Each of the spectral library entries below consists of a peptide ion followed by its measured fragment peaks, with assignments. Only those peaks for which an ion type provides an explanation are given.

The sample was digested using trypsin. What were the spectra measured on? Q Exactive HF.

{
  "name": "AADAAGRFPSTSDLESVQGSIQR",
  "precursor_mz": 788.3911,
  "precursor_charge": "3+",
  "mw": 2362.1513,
  "peaks": {"158.093": [4.8, "y1-NH3"],"175.119": [20.0, "y1"],"201.124": [6.6, "int(SI)"],"229.117": [4.9, "int(DL)"],"258.108": [48.0, "b3"],"301.150": [6.2, "a4"],"303.174": [18.6, "y2"],"329.143": [19.5, "b4"],"503.295": [9.4, "y4"],"560.314": [84.6, "y5"],"613.305": [11.2, "b7"],"688.370": [100.0, "y6"],"760.379": [34.8, "b8"],"874.472": [65.1, "y8"],"982.497": [12.7, "y18²⁺"],"1003.516": [37.4, "y9"],"1247.567": [46.6, "b13"]}
}
Posterior probability: 99%

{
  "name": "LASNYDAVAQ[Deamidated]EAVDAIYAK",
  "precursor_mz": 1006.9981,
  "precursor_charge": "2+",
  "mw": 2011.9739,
  "peaks": {"157.133": [10.5, "a2"],"171.113": [6.4, "int(AV)"],"174.087": [5.0, "int(SN-CO)"],"185.128": [28.4, "b2"],"202.082": [28.4, "int(SN)"],"218.149": [24.5, "y2"],"250.118": [26.1, "int(NY-CO)"],"278.112": [33.7, "int(NY)"],"286.140": [9.5, "int(DAV)"],"300.154": [7.6, "int(VAQ[Deamidated])"],"350.133": [7.1, "int(YDA)"],"357.175": [8.3, "int(DAVA)"],"365.147": [10.2, "int(SNY)"],"381.211": [51.3, "y3"],"386.202": [10.3, "b4"],"480.173": [12.4, "int(SNYD)"],"494.294": [14.2, "y4"],"549.262": [8.8, "b5"],"565.334": [28.4, "y5"],"680.360": [31.4, "y6"],"718.303": [8.7, "b7-NH3"],"735.320": [9.2, "b7"],"779.424": [9.5, "y7"],"850.465": [8.6, "y8"],"979.511": [13.3, "y9"],"1108.554": [12.4, "y10"],"1179.584": [100.0, "y11"],"1278.664": [40.6, "y12"],"1464.727": [32.7, "y14"]}
}
Posterior probability: 85%

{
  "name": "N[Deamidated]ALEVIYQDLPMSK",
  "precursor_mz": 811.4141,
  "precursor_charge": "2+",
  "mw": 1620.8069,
  "peaks": {"187.071": [18.0, "b2"],"234.145": [15.5, "y2"],"243.133": [37.7, "int(LE)"],"272.159": [9.9, "a3"],"300.155": [54.8, "b3"],"365.181": [12.9, "y3"],"429.198": [71.4, "b4"],"462.239": [100.0, "y4"],"528.270": [33.3, "b5"],"575.323": [13.5, "y5"],"981.472": [34.6, "y8"],"1094.560": [35.4, "y9"]}
}
Posterior probability: 98%

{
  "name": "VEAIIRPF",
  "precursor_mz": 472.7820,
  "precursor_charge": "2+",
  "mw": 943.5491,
  "peaks": {"157.134": [5.4, "int(AI-CO)"],"185.129": [3.9, "int(AI)"],"201.088": [3.8, "int(EA)"],"201.123": [58.5, "a2"],"229.118": [54.4, "b2"],"263.139": [20.2, "y2"],"300.155": [17.2, "b3"],"402.216": [5.3, "y3-NH3"],"419.241": [5.2, "y3"],"454.315": [17.9, "int(AIIR)"],"532.325": [39.0, "y4"],"645.412": [19.5, "y5"],"716.445": [100.0, "y6"],"845.483": [37.8, "y7"]}
}
Posterior probability: 99%